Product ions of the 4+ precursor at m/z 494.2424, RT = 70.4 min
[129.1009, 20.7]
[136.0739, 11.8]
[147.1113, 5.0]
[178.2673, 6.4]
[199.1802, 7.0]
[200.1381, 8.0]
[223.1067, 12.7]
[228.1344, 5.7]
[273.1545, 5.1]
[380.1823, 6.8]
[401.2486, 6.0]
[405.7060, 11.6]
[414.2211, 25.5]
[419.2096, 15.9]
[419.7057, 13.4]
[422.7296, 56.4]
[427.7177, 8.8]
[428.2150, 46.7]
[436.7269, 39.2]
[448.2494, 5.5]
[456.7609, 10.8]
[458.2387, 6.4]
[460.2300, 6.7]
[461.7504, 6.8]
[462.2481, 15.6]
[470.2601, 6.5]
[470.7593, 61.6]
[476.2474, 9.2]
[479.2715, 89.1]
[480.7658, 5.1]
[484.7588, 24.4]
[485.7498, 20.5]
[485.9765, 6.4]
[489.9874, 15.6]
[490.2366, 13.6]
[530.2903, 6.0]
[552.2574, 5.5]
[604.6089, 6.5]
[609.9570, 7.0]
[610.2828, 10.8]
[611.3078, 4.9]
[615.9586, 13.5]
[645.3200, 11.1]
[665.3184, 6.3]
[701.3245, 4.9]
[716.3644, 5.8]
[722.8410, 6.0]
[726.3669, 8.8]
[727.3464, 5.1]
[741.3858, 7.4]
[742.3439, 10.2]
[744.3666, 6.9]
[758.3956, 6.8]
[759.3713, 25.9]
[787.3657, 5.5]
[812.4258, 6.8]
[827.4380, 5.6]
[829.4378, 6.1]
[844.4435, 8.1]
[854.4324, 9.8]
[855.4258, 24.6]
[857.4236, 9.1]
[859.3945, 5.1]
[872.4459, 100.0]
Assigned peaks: no ion series assigned
Call: unidentified
Observed mass: 1972.940 Da

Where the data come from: The sample: organism: Saccharomyces cerevisiae. Proteins were proteolysed with trypsin. The fragments were produced by HCD.